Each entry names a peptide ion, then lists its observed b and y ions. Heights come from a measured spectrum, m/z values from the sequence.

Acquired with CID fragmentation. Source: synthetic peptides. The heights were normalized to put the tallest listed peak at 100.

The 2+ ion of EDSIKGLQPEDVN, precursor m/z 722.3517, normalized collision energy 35
232.129 1 y2
245.077 1 b2
332.109 1 b3
347.156 1 y3
372.200 1 b7++
436.230 1 b8++
445.193 2 b4
476.199 1 y4
484.756 1 b9++
500.259 1 y9++
549.277 1 b10++
573.251 100 y5
573.288 100 b5
600.317 2 y11++
606.791 12 b11++
630.309 1 b6
656.325 26 b12++
657.830 1 y12++
701.310 12 y6
743.393 11 b7
814.394 1 y7
871.416 87 y8
871.452 87 b8
968.505 1 b9
999.511 6 y9
1097.547 3 b10
1112.595 1 y10
1199.627 1 y11
1212.574 6 b11
1311.643 3 b12
1314.654 1 y12

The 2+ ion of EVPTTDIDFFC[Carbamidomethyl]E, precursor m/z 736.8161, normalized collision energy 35
229.118 1 b2
308.091 25 y2
326.171 1 b3
427.219 3 b4
455.159 39 y3
528.266 6 b5
602.228 24 y4
643.293 11 b6
717.255 100 y5
756.377 83 b7
830.339 10 y6
871.404 24 b8
945.366 16 y7
1018.473 59 b9
1046.414 14 y8
1147.461 4 y9
1165.541 44 b10
1244.514 3 y10
1325.572 16 b11
1343.582 1 y11

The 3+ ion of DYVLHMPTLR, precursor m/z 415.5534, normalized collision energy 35
175.119 1 y1
195.129 1 y3++
243.655 1 y4++
279.098 15 b2
288.203 1 y2
309.176 1 y5++
377.705 11 y6++
378.166 11 b3
380.178 2 b6++
389.251 1 y3
434.247 35 y7++
479.229 1 b8++
483.781 100 y8++
486.303 2 y4
491.250 1 b4
535.771 1 b9++
565.313 1 y9++
617.344 1 y5
628.309 1 b5
754.403 1 y6

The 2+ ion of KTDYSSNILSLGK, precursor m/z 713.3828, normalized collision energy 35
204.134 5 y2
230.150 6 b2
317.218 9 y3
345.177 14 b3
398.677 1 b7++
404.250 35 y4
455.219 1 b8++
508.240 10 b4
517.334 23 y5
541.298 2 y10++
555.277 1 b10++
595.272 6 b5
598.812 1 y11++
611.819 1 b11++
630.419 5 y6
640.330 4 b12++
649.335 5 y12++
682.304 8 b6
744.461 8 y7
796.347 3 b7
831.493 21 y8
909.431 19 b8
918.525 56 y9
1022.515 33 b9
1081.589 63 y10
1109.547 13 b10
1196.616 56 y11
1222.631 28 b11
1279.653 27 b12
1297.663 100 y12

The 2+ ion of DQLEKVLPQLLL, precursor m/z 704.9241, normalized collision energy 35
244.093 1 b2
245.186 2 y2
357.177 1 b3
357.195 1 b6++
358.270 1 y3
413.737 1 b7++
462.263 1 b8++
462.318 1 y8++
486.219 3 b4
486.329 3 y4
526.293 3 b9++
526.839 1 y9++
583.381 100 y5
614.314 2 b5
639.377 64 b11++
696.465 5 y6
713.383 6 b6
795.534 1 y7
826.467 60 b7
923.520 3 b8
923.629 3 y8
1051.578 3 b9
1052.671 3 y9
1164.662 6 b10
1165.755 5 y10
1277.746 1 b11

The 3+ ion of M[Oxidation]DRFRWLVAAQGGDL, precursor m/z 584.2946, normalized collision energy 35
247.129 3 y2
263.070 1 b2
304.150 1 y3
361.172 4 y4
419.171 1 b3
489.230 3 y5
560.267 2 y6
560.790 12 b8++
566.239 7 b4
593.322 1 y11++
596.308 7 b9++
631.305 6 y7
631.827 6 b10++
666.857 1 y12++
695.856 30 b11++
722.340 1 b5
724.367 5 b12++
730.373 1 y8
744.907 1 y13++
752.878 18 b13++
802.421 4 y14++
810.391 100 b14++
843.457 1 y9
908.420 1 b6
1021.504 1 b7
1029.536 1 y10
1120.572 1 b8
1191.609 1 b9
1262.646 1 b10